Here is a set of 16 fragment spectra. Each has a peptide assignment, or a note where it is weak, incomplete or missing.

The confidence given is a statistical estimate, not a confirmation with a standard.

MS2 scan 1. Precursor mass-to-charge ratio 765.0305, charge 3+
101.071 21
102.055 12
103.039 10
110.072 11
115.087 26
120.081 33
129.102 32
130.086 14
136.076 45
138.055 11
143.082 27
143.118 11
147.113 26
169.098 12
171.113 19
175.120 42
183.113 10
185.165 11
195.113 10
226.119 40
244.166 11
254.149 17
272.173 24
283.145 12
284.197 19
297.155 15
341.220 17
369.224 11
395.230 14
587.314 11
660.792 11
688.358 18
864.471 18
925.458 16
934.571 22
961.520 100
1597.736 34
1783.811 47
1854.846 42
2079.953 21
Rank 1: AAAPQAWAGPMEEPPQAQAPPR, carrying a sodium ion in place of a proton (+21.982 Da) at an undetermined site
ID confidence: 0.40
Also possible: another sequence or form (prob. 0.60)
Marked peaks:
| m/z | ion |
|---|---|
| 101.071 | Imm-Q |
| 102.055 | Imm-E |
| 115.087 | a2 |
| 143.082 | b2 |
| 169.098 | int. AP |
| 175.120 | y1 |
| 195.113 | int. PP |
| 226.119 | int. PQ |
| 272.173 | y2 |
| 297.155 | int. APQ |
| 369.224 | y3 |
| 864.471 | y8 |
| 961.520 | y9 |
| 1597.736 | y15 |
| 1783.811 | y16 |
| 1854.846 | y17 |
| 2079.953 | y19 |

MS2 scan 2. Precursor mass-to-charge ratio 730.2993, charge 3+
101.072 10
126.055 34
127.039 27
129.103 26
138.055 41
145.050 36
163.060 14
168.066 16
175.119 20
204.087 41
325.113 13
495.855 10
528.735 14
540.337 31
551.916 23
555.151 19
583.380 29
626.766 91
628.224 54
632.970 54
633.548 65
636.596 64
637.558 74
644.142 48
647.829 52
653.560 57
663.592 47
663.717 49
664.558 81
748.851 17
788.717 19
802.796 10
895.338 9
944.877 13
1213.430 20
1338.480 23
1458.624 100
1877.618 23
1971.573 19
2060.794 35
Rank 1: KGDVEGSQSQDEGEGSGESER, carrying a sodium ion in place of a proton (+21.982 Da) at an undetermined site
ID confidence: 0.40
Also possible: another sequence or form (prob. 0.60)
Marked peaks:
| m/z | ion |
|---|---|
| 101.072 | Imm-Q |
| 175.119 | y1 |
| 895.338 | y17++ |
| 944.877 | y18++ |
| 2060.794 | y20 |

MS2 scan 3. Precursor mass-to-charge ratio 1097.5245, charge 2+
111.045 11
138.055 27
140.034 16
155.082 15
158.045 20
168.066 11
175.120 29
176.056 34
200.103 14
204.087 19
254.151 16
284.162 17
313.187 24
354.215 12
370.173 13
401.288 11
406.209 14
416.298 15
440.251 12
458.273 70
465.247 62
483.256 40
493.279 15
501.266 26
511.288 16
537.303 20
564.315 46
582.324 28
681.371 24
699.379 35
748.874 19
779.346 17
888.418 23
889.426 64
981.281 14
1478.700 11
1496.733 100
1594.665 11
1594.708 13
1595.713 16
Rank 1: GAASTLVPGVSETSASPGS(+79.97)PSVR
ID confidence: 0.65
Also possible: GAASTLVPGVSETSAS(+79.97)PGSPSVR (prob. 0.20); another sequence or form (prob. 0.15)
The fragments leave the site open.
Marked peaks (top candidate):
| m/z | ion |
|---|---|
| 175.120 | y1 |
| 200.103 | b3 |
| 254.151 | int. VPG |
| 284.162 | int. PSV |
| 370.173 | b5-H2O |
| 458.273 | y4 |
| 483.256 | b6-H2O |
| 501.266 | b6 |
| 582.324 | b7-H2O |
| 681.371 | y7-H3PO4 |
| 748.874 | y16-H3PO4++ |
| 779.346 | y7 |
| 1496.733 | y16-H3PO4 |
| 1594.708 | y16 |
| 1595.713 | y16 isotope |

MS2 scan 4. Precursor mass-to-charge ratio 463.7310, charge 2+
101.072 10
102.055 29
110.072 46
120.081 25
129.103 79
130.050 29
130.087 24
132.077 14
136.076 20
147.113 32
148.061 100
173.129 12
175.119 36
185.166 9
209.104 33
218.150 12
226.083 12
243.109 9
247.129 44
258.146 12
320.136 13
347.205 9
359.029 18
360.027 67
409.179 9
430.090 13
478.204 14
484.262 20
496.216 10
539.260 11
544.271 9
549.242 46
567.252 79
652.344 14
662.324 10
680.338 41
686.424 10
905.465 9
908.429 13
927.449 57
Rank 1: HAEASAIVE
ID confidence: 0.99
Also possible: -
Marked peaks:
| m/z | ion |
|---|---|
| 102.055 | Imm-E |
| 110.072 | Imm-H |
| 130.050 | y1-H2O |
| 148.061 | y1 |
| 209.104 | b2 |
| 247.129 | y2 |
| 320.136 | b3-H2O |
| 478.204 | b5-H2O |
| 496.216 | b5 |
| 539.260 | a6 |
| 549.242 | b6-H2O |
| 567.252 | b6 |
| 652.344 | a7 |
| 662.324 | b7-H2O |
| 680.338 | b7 |

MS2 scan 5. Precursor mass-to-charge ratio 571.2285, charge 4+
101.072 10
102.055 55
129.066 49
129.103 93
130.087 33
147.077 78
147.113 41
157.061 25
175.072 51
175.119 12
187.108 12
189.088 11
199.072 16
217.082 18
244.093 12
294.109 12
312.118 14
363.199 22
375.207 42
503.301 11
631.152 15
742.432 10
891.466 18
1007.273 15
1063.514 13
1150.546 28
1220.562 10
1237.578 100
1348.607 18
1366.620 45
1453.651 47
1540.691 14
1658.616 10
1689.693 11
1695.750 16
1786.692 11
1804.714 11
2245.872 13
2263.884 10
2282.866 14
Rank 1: SSSSEDSSSDEEEEQKKPMK and a calcium ion in place of two protons (+37.947 Da), position not fixed by the fragments
ID confidence: 0.40
Also possible: another sequence or form (prob. 0.60)
Marked peaks:
| m/z | ion |
|---|---|
| 101.072 | Imm-Q |
| 102.055 | Imm-E |
| 129.103 | y1-H2O |
| 130.087 | y1-NH3 |
| 147.077 | a2 |
| 147.113 | y1 |
| 157.061 | b2-H2O |
| 175.072 | b2 |
| 244.093 | b3-H2O |
| 375.207 | y3 |
| 503.301 | y4 |
| 631.152 | b6 |
| 742.432 | y6-NH3 |
| 1007.273 | b10 |
| 1804.714 | y15 |

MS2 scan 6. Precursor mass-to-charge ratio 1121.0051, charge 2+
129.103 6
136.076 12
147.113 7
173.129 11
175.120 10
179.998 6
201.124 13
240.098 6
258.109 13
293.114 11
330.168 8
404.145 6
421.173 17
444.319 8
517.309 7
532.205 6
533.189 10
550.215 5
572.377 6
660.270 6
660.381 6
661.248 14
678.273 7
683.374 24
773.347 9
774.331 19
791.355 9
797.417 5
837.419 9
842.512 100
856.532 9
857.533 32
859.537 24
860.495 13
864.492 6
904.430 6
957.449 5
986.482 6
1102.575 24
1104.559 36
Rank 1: SLEYC[+58.0055]STASIDSENPPDLNK
ID confidence: 0.70
Also possible: another sequence or form (prob. 0.30)
Marked peaks:
| m/z | ion |
|---|---|
| 129.103 | y1-H2O |
| 136.076 | Imm-Y |
| 147.113 | y1 |
| 173.129 | a2 |
| 201.124 | b2 |
| 330.168 | b3 |
| 683.374 | y6 |
| 797.417 | y7 |

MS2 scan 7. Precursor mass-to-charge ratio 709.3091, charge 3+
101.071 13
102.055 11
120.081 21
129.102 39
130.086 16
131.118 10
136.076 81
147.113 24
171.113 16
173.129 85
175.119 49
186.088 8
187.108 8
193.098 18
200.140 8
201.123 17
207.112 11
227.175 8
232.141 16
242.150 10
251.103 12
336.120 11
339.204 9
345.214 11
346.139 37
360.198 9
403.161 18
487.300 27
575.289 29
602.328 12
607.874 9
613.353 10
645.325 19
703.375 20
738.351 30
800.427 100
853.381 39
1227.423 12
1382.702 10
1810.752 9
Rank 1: SIDGTADDEDEGVPTDQAIR + a sodium ion in place of a proton (+21.982 Da) (site open)
ID confidence: 0.40
Also possible: another sequence or form (prob. 0.60)
Marked peaks:
| m/z | ion |
|---|---|
| 101.071 | Imm-Q |
| 102.055 | Imm-E |
| 173.129 | a2 |
| 175.119 | y1 |
| 201.123 | b2 |
| 487.300 | y4 |
| 602.328 | y5 |
| 703.375 | y6 |
| 800.427 | y7 |
| 1227.423 | b12 |

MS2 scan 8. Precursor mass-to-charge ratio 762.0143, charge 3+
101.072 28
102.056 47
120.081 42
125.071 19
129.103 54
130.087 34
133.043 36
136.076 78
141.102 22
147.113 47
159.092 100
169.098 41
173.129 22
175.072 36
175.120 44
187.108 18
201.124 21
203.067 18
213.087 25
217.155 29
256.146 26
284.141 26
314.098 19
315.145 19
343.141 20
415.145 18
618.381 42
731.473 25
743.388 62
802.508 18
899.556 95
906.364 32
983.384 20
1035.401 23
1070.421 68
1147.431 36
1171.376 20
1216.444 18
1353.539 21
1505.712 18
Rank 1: DSETVDEDEEVDPALTVGTIK and a sodium ion in place of a proton (+21.982 Da), position not fixed by the fragments
ID confidence: 0.40
Also possible: another sequence or form (prob. 0.60)
Marked peaks:
| m/z | ion |
|---|---|
| 102.056 | Imm-E |
| 129.103 | y1-H2O |
| 130.087 | y1-NH3 |
| 147.113 | y1 |
| 175.072 | a2 |
| 201.124 | y4-NH3++ |
| 203.067 | b2 |
| 314.098 | b3-H2O |
| 415.145 | b4-H2O |
| 618.381 | y6 |
| 731.473 | y7 |
| 802.508 | y8 |
| 899.556 | y9 |
| 1171.376 | b10 |

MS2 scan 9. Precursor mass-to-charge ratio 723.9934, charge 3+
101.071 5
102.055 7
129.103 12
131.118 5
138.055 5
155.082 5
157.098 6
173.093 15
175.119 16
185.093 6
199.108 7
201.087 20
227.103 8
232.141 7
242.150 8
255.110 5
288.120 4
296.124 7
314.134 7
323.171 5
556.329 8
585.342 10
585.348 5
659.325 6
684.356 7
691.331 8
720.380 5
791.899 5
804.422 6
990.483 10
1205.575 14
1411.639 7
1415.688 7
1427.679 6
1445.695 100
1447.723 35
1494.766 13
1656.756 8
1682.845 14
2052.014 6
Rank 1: AESPESSAIESTQST(+79.97)PQKGR
ID confidence: 0.30
Also possible: AESPESSAIESTQS(+79.97)TPQKGR (prob. 0.25); AESPESSAIES(+79.97)TQSTPQKGR (prob. 0.20); AESPESSAIEST(+79.97)QSTPQKGR (prob. 0.05); another sequence or form (prob. 0.20)
The fragments leave the site open.
Marked peaks (top candidate):
| m/z | ion |
|---|---|
| 101.071 | Imm-Q |
| 102.055 | Imm-E |
| 173.093 | a2 |
| 175.119 | y1 |
| 201.087 | b2 |
| 232.141 | y2 |
| 288.120 | b3 |
| 296.124 | int. ESP-H2O |
| 314.134 | int. ESP |
| 585.348 | y5 |
| 691.331 | prec-H3PO4+++ |
| 1656.756 | y15 |

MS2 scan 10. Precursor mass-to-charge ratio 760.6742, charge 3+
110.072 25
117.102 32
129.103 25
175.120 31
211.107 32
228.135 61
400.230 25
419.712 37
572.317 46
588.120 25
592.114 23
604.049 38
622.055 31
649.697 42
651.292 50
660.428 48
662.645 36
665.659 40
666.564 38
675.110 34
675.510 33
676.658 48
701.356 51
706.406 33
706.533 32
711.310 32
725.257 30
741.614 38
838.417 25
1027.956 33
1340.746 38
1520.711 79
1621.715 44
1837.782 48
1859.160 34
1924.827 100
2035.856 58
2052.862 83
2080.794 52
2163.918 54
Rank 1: VQQSSESSTSSPSQHEATPGAR plus a sodium ion in place of a proton (+21.982 Da), site not determined
ID confidence: 0.40
Also possible: another sequence or form (prob. 0.60)
Marked peaks:
| m/z | ion |
|---|---|
| 110.072 | Imm-H |
| 175.120 | y1 |
| 211.107 | b2-NH3 |
| 228.135 | b2 |
| 400.230 | y4 |
| 419.712 | y8++ |
| 572.317 | y6 |
| 701.356 | y7 |
| 838.417 | y8 |
| 1837.782 | y18 |
| 1924.827 | y19 |
| 2035.856 | y20-NH3 |
| 2052.862 | y20 |
| 2163.918 | y21-NH3 |

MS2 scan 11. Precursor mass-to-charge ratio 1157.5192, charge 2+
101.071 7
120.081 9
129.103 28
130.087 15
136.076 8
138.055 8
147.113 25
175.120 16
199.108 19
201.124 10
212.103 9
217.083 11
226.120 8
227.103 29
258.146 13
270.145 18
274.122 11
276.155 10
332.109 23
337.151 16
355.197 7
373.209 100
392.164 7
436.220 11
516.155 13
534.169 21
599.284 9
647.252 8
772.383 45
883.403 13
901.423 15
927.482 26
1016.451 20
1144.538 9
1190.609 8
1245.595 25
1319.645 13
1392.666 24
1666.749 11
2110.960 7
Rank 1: SDSEDIC[+58.0055]LFTKDEPNSTPEK picked at isotope +1
ID confidence: 0.90
Also possible: -
Marked peaks:
| m/z | ion |
|---|---|
| 120.081 | Imm-F |
| 129.103 | y1-H2O |
| 130.087 | y1-NH3 |
| 147.113 | y1 |
| 199.108 | int. TP |
| 212.103 | int. PN |
| 217.083 | int. SE |
| 227.103 | int. EP |
| 258.146 | y2-H2O |
| 276.155 | y2 |
| 332.109 | int. DSE |
| 355.197 | y3-H2O |
| 373.209 | y3 |
| 516.155 | b5-H2O |
| 534.169 | b5 |
| 647.252 | b6 |
| 772.383 | y7 |
| 883.403 | y8-H2O |
| 901.423 | y8 |
| 1016.451 | y9 |
| 1144.538 | y10 |
| 1245.595 | y11 |
| 1392.666 | y12 |
| 1666.749 | y14 |
| 2110.960 | y18 |

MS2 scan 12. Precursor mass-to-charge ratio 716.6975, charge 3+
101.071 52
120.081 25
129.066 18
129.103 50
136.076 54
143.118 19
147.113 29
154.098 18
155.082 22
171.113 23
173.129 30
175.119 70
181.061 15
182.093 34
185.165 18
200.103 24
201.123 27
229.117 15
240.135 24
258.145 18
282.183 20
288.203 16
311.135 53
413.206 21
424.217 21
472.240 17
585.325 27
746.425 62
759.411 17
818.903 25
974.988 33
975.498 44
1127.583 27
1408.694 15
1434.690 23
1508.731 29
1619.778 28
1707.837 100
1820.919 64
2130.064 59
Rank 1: QAQLAQTLQQQEQASQGLR plus a sodium ion in place of a proton (+21.982 Da), site not determined
ID confidence: 0.40
Also possible: another sequence or form (prob. 0.60)
Marked peaks:
| m/z | ion |
|---|---|
| 101.071 | a1 |
| 143.118 | int. GL-CO |
| 171.113 | int. GL |
| 175.119 | y1 |
| 182.093 | b2-H2O |
| 200.103 | b2 |
| 288.203 | y2 |
| 311.135 | b3-NH3 |
| 424.217 | b4-NH3 |
| 759.411 | y7 |
| 818.903 | y14++ |
| 974.988 | y17++ |
| 975.498 | y17++ isotope |
| 1508.731 | y13 |
| 1619.778 | y14-NH3 |
| 1707.837 | y15 |
| 1820.919 | y16 |

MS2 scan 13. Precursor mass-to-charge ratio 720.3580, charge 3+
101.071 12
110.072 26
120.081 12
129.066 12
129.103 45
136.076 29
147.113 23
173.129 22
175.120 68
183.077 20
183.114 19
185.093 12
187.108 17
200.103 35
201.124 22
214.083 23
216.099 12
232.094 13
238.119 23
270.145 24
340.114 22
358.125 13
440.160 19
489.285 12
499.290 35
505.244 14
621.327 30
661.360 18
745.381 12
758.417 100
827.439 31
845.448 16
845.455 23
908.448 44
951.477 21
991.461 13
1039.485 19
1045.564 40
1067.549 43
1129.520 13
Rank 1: QGAQFKEYRPETGSWVFK picked at isotope +1
ID confidence: 0.25
Also possible: Q(+0.98)GAQFKEYRPETGSWVFK (prob. 0.20); QGAQ(+0.98)FKEYRPETGSWVFK (prob. 0.10); another sequence or form (prob. 0.45)
Either deamidation, or the instrument picked a heavier isotope.
Marked peaks (top candidate):
| m/z | ion |
|---|---|
| 101.071 | a1 |
| 120.081 | Imm-F |
| 129.103 | y1-H2O |
| 136.076 | Imm-Y |
| 147.113 | y1 |
| 951.477 | y15++ |

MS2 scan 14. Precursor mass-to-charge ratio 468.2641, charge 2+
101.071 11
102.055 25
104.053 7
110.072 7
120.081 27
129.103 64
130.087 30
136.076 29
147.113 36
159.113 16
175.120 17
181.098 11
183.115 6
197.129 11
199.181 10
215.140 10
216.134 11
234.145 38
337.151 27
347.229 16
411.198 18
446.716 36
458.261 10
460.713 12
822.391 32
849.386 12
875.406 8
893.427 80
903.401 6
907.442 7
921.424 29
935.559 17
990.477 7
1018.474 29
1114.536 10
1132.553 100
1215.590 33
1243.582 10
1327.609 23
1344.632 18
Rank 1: TKVEEISK picked at isotope +2
ID confidence: 0.90
Also possible: -
Marked peaks:
| m/z | ion |
|---|---|
| 102.055 | Imm-E |
| 129.103 | y1-H2O |
| 130.087 | y1-NH3 |
| 147.113 | y1 |
| 216.134 | y2-H2O |
| 234.145 | y2 |
| 347.229 | y3 |
| 458.261 | b4 |

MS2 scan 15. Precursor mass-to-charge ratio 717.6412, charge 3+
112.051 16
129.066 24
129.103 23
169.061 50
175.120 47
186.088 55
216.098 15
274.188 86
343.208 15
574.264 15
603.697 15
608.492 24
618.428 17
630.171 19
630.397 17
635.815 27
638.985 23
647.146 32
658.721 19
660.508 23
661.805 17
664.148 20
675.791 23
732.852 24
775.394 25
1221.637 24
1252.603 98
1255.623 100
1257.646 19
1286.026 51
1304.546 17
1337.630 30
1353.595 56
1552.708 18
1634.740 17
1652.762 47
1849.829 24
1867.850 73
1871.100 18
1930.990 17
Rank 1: GQSQTSPDHRS(+79.97)DTSSPEVR
ID confidence: 0.75
Also possible: GQSQTS(+79.97)PDHRSDTSSPEVR (prob. 0.05); another sequence or form (prob. 0.20)
The fragments leave the site open.
Marked peaks (top candidate):
| m/z | ion |
|---|---|
| 169.061 | b2-NH3 |
| 175.120 | y1 |
| 186.088 | b2 |
| 216.098 | int. QS |
| 274.188 | y2 |
| 675.791 | y11++ |
| 732.852 | y13-H3PO4++ |
| 775.394 | y7 |
| 1252.603 | y11-H3PO4 |
| 1652.762 | y15-H3PO4 |
| 1867.850 | y17-H3PO4 |

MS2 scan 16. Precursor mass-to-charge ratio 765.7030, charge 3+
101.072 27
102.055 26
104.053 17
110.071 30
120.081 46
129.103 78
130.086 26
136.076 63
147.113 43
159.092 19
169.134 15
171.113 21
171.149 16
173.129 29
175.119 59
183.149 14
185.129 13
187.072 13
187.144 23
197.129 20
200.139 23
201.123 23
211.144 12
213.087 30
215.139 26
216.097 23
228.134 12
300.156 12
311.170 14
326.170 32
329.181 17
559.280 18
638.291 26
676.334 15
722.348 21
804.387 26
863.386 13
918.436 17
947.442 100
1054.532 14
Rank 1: LTNLQDELQESEQKYNADR picked at isotope +1
ID confidence: 0.55
Also possible: another sequence or form (prob. 0.45)
Marked peaks:
| m/z | ion |
|---|---|
| 101.072 | Imm-Q |
| 102.055 | Imm-E |
| 136.076 | Imm-Y |
| 175.119 | y1 |
| 187.144 | a2 |
| 197.129 | b2-H2O |
| 215.139 | b2 |
| 311.170 | b3-H2O |
| 329.181 | b3 |
| 638.291 | y5 |

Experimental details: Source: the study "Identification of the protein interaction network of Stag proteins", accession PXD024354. Derived from Homo sapiens. The study maps chromatin-bound STAG1 (SA1) interaction partners in HCT116 cells with and without acute auxin-induced RAD21 (cohesin) degradation. SA1 immunoprecipitations from untreated, auxin-treated, control siRNA and SA1 siRNA cells, plus IgG mock pulldowns, were compared by label-free quantification in three biological replicates. The sample was digested using trypsin. Instrument: Q Exactive. The peak lists were processed by MaxQuant, which moves fragments of known charge to their 1+ m/z.